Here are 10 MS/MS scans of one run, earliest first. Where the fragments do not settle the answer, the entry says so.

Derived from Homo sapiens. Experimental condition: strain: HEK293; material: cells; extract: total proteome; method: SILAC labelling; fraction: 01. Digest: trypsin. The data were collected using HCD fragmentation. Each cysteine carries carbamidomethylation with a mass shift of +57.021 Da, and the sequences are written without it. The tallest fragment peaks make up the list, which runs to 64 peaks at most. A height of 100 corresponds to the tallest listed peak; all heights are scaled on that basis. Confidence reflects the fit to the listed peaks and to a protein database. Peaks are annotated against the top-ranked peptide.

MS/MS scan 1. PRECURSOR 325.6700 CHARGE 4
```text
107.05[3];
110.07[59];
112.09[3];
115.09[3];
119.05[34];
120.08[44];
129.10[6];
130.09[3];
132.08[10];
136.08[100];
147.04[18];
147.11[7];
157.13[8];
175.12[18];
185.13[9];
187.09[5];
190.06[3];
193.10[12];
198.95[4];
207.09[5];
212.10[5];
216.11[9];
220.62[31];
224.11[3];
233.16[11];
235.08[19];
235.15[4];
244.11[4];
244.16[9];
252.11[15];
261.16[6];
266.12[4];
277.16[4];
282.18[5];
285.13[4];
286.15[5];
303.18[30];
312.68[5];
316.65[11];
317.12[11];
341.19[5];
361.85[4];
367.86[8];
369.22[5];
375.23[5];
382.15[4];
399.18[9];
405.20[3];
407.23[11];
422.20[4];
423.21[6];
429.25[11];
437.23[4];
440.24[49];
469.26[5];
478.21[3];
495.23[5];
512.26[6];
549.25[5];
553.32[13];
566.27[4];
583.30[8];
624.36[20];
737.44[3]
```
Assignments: 136.08 immonium Y; 110.07 immonium H; 440.24 y3; 120.08 immonium F; 220.62 y3^2; 303.18 y2; 624.36 y5; 175.12 y1; 553.32 y4; 233.16 int FL-CO; 185.13 int LA; 157.13 int LA-CO; 423.21 y3-NH3; 261.16 int FL; 286.15 y2-NH3; 341.19 y8^3; 469.26 int HFLA; 312.68 y5^2; 369.22 y6^2; 277.16 y4^2; 285.13 int HF; 422.20 b7-NH3^2; 266.12 int HQ; 737.44 y6; 112.09 immonium R-NH3
Best candidate: YN[Deamidated]HFLAIHQR
Assignment confidence: almost certain

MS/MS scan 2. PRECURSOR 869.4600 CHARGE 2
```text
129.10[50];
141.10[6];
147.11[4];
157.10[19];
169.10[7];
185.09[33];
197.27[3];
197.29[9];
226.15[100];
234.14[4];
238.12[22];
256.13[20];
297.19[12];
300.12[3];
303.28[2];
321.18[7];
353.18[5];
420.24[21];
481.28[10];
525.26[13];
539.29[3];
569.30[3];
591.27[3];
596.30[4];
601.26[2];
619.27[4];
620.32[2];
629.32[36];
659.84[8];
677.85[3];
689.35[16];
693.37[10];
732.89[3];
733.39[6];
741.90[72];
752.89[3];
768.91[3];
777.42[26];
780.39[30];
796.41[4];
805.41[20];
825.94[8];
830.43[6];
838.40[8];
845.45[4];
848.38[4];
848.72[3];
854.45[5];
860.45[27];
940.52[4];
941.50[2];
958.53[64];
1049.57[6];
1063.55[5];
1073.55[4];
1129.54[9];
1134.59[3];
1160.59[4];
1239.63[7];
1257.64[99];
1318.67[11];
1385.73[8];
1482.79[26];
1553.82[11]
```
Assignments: 226.15 int PK; 1257.64 y12; 741.90 y14^2; 958.53 y9; 129.10 y1-H2O; 629.32 y12^2; 185.09 b2; 780.39 b8; 860.45 prec-H2O^2; 777.42 y15^2; 1482.79 y14; 238.12 b3-H2O; 420.24 y4; 256.13 b3; 157.10 a2; 689.35 y7; 525.26 int PKPSD; 297.19 int APK; 1553.82 y15; 1318.67 b13; 693.37 y13^2; 481.28 b5; 659.84 b13^2; 825.94 y16^2; 1385.73 y13; 321.18 y3; 1239.63 y12-H2O; 169.10 int PA; 1049.57 b10; 733.39 y14-NH3^2; 141.10 int PA-CO; 353.18 b4; 1160.59 y11; 234.14 y2; 796.41 b16^2; 845.45 y8; 940.52 y9-H2O; 1073.55 y10; 147.11 y1; 752.89 b15^2; 732.89 y14-H2O^2; 569.30 int PSDLR; 300.12 int PSD; 620.32 y12-H2O^2; 941.50 y9-NH3
Best candidate: SPAPKPSDLRPGDVSSK
Assignment confidence: almost certain

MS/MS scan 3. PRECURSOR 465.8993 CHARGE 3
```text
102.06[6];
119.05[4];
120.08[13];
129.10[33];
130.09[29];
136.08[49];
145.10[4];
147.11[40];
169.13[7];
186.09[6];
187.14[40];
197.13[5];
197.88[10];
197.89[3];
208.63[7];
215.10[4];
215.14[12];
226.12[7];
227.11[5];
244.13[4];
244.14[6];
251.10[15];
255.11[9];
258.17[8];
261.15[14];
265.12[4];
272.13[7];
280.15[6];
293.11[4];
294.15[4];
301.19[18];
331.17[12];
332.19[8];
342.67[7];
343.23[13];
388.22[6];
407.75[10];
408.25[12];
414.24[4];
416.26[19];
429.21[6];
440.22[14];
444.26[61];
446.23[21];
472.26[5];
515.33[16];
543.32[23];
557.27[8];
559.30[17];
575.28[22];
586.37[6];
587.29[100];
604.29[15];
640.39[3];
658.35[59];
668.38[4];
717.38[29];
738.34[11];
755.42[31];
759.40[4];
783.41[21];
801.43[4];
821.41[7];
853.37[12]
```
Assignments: 444.26 b4; 658.35 b6; 136.08 immonium Y; 147.11 y1; 129.10 y1-H2O; 130.09 y1-NH3; 543.32 b5; 575.28 y5; 446.23 y4; 416.26 a4; 515.33 a5; 261.15 y2; 853.37 y7; 331.17 b3; 738.34 y6; 557.27 y5-H2O; 332.19 y3; 821.41 b7; 429.21 y4-NH3; 102.06 immonium E; 186.09 int NA; 244.14 b2; 227.11 b2-NH3; 244.13 y2-NH3; 265.12 int YE-CO; 215.10 int VD; 293.11 int YE
Best candidate: SRSLVDYENANK
Assignment confidence: almost certain
Probable second peptide in the scan: TLLSESPGK, 2+, precursor 466.26. Ions: 215.14 b2; 301.19 y3; 388.22 y4; 604.29 y6; 717.38 y7

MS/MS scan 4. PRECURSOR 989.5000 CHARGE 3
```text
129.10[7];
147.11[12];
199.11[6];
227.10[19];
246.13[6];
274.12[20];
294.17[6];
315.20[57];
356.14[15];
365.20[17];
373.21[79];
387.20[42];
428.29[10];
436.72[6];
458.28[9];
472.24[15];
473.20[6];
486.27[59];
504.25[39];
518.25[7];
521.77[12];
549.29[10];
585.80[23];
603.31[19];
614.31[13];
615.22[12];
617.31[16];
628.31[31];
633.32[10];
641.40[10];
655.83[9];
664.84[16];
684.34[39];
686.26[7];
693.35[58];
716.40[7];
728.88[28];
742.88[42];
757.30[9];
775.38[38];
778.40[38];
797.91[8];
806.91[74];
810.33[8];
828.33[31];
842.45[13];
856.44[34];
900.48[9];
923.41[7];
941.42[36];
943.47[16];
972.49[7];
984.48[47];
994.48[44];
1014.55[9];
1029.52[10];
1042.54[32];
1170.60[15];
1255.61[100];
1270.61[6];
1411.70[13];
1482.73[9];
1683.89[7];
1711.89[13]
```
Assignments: 1255.61 y13; 806.91 b17^2; 693.35 b14^2; 315.20 y3; 742.88 b15^2; 684.34 b14-H2O^2; 778.40 b16^2; 775.38 b7; 856.44 b18^2; 1042.54 b10; 628.31 y13^2; 585.80 b11^2; 227.10 int PE; 365.20 b3; 943.47 b9; 664.84 b13^2; 356.14 int PEE; 472.24 b9^2; 1170.60 b11; 1711.89 b18; 1411.70 y15; 614.31 b12^2; 521.77 b10^2; 615.22 int PEESGD; 147.11 y1; 1029.52 y11; 549.29 b5; 641.40 y7; 428.29 y4; 655.83 b13-H2O^2; 1014.55 a10; 1482.73 y16; 900.48 y10; 797.91 b17-H2O^2; 129.10 y1-H2O; 1683.89 a18; 294.17 b2; 199.11 int PE-CO; 436.72 b8^2
Best candidate: RHAPSPEPAVQGTGVAGVPEESGDAAAIPAK
Assignment confidence: almost certain

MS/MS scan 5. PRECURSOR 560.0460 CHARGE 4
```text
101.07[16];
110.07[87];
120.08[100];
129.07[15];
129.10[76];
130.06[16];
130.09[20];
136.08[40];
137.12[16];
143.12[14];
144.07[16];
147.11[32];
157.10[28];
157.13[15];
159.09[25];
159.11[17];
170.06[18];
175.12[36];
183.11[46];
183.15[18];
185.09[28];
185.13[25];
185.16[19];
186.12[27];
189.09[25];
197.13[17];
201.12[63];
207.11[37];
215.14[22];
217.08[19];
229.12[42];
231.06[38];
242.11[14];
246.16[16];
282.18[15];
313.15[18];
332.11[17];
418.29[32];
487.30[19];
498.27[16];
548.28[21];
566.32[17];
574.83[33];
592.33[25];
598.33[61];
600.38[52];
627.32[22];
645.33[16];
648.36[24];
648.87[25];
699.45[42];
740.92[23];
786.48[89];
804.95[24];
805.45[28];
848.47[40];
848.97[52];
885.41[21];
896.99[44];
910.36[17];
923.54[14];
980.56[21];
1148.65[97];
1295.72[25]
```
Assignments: 120.08 immonium F; 1148.65 y11; 786.48 y7; 110.07 immonium H; 201.12 a2; 598.33 y18^3; 848.97 y17^2 isotope; 600.38 y5; 896.99 y18^2; 699.45 y6; 229.12 b2; 848.47 y17^2; 231.06 int DD; 175.12 y1; 574.83 y11^2; 157.10 int PS-CO; 805.45 y16^2 isotope; 185.09 int PS; 186.12 int GK; 1295.72 y12; 648.87 y12^2 isotope; 189.09 int DT-CO; 185.13 int LA; 804.95 y16^2; 648.36 y12^2; 740.92 y14^2; 980.56 y9; 217.08 int DT; 487.30 y4; 313.15 int PSGA; 332.11 int DDT; 566.32 y11-NH3^2; 498.27 int PSGAGK; 246.16 y2; 101.07 immonium Q; 157.13 int LA-CO; 129.07 int GA; 242.11 int PSG; 923.54 y8
Best candidate: LDDTPSGAGKFPAGHSVIQLAR
Assignment confidence: almost certain

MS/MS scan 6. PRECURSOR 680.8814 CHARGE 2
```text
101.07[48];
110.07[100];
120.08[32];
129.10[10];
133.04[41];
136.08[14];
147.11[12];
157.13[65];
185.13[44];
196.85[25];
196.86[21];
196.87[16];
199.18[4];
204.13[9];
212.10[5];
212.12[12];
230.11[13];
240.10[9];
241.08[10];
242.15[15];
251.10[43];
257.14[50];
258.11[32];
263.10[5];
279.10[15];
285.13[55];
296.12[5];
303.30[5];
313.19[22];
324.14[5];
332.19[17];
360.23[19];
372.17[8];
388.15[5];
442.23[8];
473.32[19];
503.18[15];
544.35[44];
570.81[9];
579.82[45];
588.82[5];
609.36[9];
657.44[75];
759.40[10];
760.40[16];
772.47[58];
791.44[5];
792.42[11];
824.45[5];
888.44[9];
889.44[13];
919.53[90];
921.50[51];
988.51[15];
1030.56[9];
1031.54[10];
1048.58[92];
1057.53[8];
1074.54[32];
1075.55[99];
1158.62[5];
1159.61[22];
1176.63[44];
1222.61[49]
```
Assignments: 1048.58 y9; 919.53 y8; 657.44 y6; 157.13 a2; 772.47 y7; 101.07 immonium Q; 579.82 y10-H2O^2; 544.35 y5; 1176.63 y10; 185.13 b2; 120.08 immonium F; 258.11 int QE; 313.19 b3; 1159.61 y10-NH3; 360.23 y3; 473.32 y4; 242.15 int LQ; 230.11 int QE-CO; 147.11 y1; 1031.54 y9-NH3; 129.10 y1-H2O; 888.44 b8; 240.10 int QE-H2O; 204.13 y2; 570.81 b10-NH3^2; 442.23 b4; 263.10 int FD; 588.82 y10^2; 1158.62 y10-H2O
Best candidate: ALQEFDLALRGK
Assignment confidence: almost certain

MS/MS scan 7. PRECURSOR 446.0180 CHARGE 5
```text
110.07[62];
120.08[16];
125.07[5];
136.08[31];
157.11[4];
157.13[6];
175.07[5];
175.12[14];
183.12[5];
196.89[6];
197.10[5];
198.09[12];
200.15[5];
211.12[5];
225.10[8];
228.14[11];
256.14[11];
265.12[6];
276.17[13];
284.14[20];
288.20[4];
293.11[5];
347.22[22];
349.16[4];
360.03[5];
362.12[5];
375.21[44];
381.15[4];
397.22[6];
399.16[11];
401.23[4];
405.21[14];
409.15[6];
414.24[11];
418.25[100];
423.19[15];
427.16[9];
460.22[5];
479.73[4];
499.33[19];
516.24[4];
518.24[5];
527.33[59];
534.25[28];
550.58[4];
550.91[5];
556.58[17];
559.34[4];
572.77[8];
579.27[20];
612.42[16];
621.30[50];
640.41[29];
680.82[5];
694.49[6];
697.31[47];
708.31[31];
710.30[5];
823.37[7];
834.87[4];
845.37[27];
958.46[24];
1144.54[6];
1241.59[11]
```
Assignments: 110.07 immonium H; 621.30 y9^2; 375.21 b3; 708.31 y5; 845.37 y6; 958.46 y7; 347.22 a3; 284.14 int PW; 579.27 y4; 556.58 y13^3; 120.08 immonium F; 423.19 y6^2; 175.12 y1; 228.14 b2; 256.14 int PW-CO; 1241.59 y9; 427.16 int DSSH; 225.10 int SH; 572.77 y8^2; 1144.54 y8; 397.22 int PWL; 175.07 int SS; 680.82 y10-H2O^2; 460.22 y10^3; 211.12 b2-NH3; 518.24 y12^3; 200.15 a2; 197.10 int SH-CO; 157.11 y1-H2O; 479.73 y7^2; 288.20 y2; 559.34 b5; 401.23 y3-H2O
Best candidate: RAFAIDSSHPWLHECMIR
Assignment confidence: almost certain

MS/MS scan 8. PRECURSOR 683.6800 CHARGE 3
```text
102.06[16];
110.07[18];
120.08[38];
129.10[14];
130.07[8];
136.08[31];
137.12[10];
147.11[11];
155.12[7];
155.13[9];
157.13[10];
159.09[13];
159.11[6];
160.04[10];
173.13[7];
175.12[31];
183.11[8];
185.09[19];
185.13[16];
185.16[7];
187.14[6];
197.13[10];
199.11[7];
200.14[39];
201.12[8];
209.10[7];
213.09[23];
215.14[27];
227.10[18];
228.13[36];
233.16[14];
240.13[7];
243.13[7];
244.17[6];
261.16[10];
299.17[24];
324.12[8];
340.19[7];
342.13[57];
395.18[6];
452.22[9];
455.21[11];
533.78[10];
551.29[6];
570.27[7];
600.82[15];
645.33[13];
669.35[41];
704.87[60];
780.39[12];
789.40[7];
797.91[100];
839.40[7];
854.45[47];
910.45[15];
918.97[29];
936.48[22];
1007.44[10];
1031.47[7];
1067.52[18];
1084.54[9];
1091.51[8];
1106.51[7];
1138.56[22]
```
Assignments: 797.91 y13^2; 704.87 y12^2; 342.13 b3; 854.45 y14^2; 669.35 y11^2; 175.12 y1; 918.97 y15^2; 215.14 int EL-CO; 213.09 b2; 185.09 a2; 227.10 int PE; 110.07 immonium H; 102.06 immonium E; 910.45 y15-NH3^2; 600.82 y10^2; 645.33 y16^3; 159.09 immonium W; 455.21 b4; 1084.54 y9-NH3; 324.12 b3-H2O; 243.13 int EL; 789.40 y13-NH3^2; 199.11 int PE-CO; 209.10 int AH; 340.19 int PEL; 551.29 y9^2; 395.18 int WAH
Best candidate: DPELWAHVLEETNPSRR
Assignment confidence: highly likely

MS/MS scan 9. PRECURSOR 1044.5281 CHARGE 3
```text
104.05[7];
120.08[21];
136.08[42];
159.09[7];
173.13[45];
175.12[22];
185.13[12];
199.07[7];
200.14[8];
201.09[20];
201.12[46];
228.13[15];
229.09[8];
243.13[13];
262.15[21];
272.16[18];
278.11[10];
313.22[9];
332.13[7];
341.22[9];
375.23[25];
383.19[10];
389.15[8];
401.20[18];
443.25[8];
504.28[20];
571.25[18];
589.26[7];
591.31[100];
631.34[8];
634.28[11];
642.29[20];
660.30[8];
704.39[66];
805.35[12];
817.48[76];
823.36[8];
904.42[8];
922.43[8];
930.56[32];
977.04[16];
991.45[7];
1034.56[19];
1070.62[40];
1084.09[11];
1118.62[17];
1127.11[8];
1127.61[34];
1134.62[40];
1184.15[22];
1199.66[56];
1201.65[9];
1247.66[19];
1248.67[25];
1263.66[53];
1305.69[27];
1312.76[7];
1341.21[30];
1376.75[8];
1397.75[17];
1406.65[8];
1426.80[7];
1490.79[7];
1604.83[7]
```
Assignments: 591.31 y5; 817.48 y7; 704.39 y6; 1199.66 y11-CH4SO; 1263.66 y11; 201.12 b2; 173.13 a2; 136.08 immonium Y; 1134.62 y10; 1070.62 y10-CH4SO; 930.56 y8; 375.23 y3; 175.12 y1; 262.15 y2; 504.28 y4; 642.29 b7-H2O; 201.09 int AE; 272.16 b3; 571.25 b6-H2O; 401.20 b4; 228.13 int NI; 243.13 int LE; 185.13 int IA; 805.35 b8-H2O; 278.11 int YN; 383.19 b4-H2O; 904.42 b9-H2O; 389.15 int AEMG; 922.43 b9; 660.30 b7; 823.36 b8; 443.25 int SLLE; 1376.75 y12; 229.09 int NN; 200.14 int NI-CO; 332.13 int AEM; 589.26 b6; 104.05 immonium M; 1490.79 y13; 1604.83 y14; 991.45 b10-H2O
Best candidate: SIAEMGAYVSLLEYNNIEGM[Oxidation]ILLSELSR
Assignment confidence: almost certain

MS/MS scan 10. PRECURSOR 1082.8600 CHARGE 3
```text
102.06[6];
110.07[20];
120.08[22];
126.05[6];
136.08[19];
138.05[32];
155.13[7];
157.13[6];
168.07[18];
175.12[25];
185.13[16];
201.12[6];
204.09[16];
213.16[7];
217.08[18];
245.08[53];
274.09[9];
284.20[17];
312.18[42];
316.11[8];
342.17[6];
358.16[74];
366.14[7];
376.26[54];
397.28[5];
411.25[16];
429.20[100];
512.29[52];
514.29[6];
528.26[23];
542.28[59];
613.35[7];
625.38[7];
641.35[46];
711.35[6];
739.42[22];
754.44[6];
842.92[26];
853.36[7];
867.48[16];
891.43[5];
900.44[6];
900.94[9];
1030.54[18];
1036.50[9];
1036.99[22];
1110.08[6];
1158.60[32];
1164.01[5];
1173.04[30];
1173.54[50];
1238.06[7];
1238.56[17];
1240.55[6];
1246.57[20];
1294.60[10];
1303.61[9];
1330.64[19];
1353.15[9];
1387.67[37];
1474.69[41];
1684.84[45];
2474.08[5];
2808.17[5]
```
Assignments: 429.20 b4; 358.16 b3; 542.28 b5; 245.08 b2; 512.29 y4; 1173.54 y22^2 isotope; 641.35 b6; 1684.84 y15; 312.18 y2; 1474.69 y13; 1387.67 y12; 1158.60 y9; 1173.04 y22^2; 842.92 y15^2; 175.12 y1; 739.42 y6; 120.08 immonium F; 1246.57 y23^2; 110.07 immonium H; 1330.64 y11; 136.08 immonium Y; 217.08 a2; 1030.54 y8; 284.20 int ALV; 1238.56 y23-NH3^2 isotope; 867.48 y7; 411.25 y3; 185.13 int IA; 1294.60 y24-NH3^2; 1036.50 y19^2; 1238.06 y23-NH3^2; 613.35 a6; 213.16 int LV; 625.38 y5; 102.06 immonium E; 201.12 int LS; 157.13 int IA-CO; 754.44 b7; 514.29 a5; 891.43 y16-NH3^2; 397.28 int IALV
Best candidate: DEIALVLFGTDGTDNPLSGGDQYQNITVHR at M+1
Assignment confidence: about even
Competing matches: DEIALVLFGTDGTDN[Deamidated]PLSGGDQYQNITVHR (less likely)
Deamidation and a 13C precursor both add about 1 Da.